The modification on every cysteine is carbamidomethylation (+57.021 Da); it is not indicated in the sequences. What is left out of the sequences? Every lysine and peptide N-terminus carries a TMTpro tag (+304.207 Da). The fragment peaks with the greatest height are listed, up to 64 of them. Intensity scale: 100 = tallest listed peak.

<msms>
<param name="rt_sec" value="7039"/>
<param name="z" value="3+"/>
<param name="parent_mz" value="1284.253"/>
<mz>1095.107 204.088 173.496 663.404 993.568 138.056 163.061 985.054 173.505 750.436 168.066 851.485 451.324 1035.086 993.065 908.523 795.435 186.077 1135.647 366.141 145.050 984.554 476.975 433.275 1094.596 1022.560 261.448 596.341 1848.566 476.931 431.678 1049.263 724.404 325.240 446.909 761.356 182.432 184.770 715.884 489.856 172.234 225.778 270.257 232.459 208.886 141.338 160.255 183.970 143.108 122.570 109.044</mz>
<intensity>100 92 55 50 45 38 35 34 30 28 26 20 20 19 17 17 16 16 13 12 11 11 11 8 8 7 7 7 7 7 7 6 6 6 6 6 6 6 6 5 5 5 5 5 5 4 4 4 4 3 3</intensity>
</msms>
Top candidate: GAYQALN[Glycan:HexNAc2Hex9]LTSPDK
Probability: 90%
Formula: C146[13C]14H262N20[15N]4O82
Matched intensity: 60%
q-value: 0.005
Order taken from the database: G1-A2, P11-D12
Peak identities:
- 138.056: ox HexNAc fragment
- 168.066: ox HexNAc-2H2O
- 186.077: ox HexNAc-H2O
- 204.088: ox HexNAc
- 366.141: ox HexHexNAc
- 433.275: b2
- 451.324: y1
- 596.341: b3
- 663.404: y3
- 724.404: b4
- 750.436: y4
- 795.435: b5
- 851.485: y5
- 908.523: b6
- 993.568: Y0(2+)
- 1022.560: b7
- 1095.107: Y1(2+)
- 1135.647: b8

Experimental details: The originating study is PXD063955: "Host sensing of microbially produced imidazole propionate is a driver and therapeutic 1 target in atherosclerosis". Sample: Mus musculus. Digestion was done with trypsin. Note that the data were acquired on Orbitrap Fusion with HCD fragmentation.